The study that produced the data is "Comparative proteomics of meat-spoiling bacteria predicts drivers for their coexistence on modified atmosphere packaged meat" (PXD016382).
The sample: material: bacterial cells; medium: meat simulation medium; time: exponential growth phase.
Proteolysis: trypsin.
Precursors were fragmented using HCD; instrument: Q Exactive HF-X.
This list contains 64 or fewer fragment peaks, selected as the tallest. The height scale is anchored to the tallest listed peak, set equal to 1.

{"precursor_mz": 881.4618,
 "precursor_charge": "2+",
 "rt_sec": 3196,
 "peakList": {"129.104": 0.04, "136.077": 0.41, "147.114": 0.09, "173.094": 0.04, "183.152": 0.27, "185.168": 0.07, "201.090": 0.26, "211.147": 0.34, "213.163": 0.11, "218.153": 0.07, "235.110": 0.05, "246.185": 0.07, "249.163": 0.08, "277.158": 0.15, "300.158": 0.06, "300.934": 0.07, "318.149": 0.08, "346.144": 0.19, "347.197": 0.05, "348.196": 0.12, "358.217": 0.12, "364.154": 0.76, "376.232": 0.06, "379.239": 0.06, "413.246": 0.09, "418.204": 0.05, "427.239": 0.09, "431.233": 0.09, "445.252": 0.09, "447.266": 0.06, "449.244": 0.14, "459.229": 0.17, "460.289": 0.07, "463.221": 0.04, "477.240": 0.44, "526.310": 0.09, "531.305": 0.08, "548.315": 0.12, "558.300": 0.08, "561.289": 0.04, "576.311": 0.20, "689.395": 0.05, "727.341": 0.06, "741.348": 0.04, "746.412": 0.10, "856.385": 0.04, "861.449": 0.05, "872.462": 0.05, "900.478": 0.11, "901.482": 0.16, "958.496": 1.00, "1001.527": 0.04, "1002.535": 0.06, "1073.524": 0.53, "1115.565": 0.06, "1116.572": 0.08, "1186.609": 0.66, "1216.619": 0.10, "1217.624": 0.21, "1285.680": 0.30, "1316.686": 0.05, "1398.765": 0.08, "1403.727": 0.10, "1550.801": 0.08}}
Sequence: EAYLVLDPDNTALEAK
Posterior probability: 0.99
Modifications: none; Formula: C78H124N18O28; Mass error: +14.6 ppm; Explained intensity: 70%; Bond coverage: 11 of 15; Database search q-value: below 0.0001; Observed mass: 1760.909 Da; Residues the ladder does not order: E1-A2, N10-L13
Peaks accounted for:
- 129.104: y(1)-H2O+
- 136.077: imm(Y)
- 147.114: y(1)+
- 173.094: a(2)+
- 185.168: int LV-CO
- 201.090: b(2)+
- 213.163: int LV
- 218.153: y(2)+
- 235.110: int AY
- 249.163: int YL-CO
- 277.158: int YL
- 346.144: b(3)-H2O+
- 347.197: y(3)+
- 348.196: int AYL
- 364.154: b(3)+
- 447.266: int AYLV
- 449.244: a(4)+
- 459.229: b(4)-H2O+
- 477.240: b(4)+
- 548.315: a(5)+
- 558.300: b(5)-H2O+
- 576.311: b(5)+
- 689.395: b(6)+
- 746.412: y(7)+
- 861.449: y(8)+
- 872.462: precursor-H2O++
- 901.482: b(8)+
- 958.496: y(9)+
- 1073.524: y(10)+
- 1186.609: y(11)+
- 1285.680: y(12)+
- 1398.765: y(13)+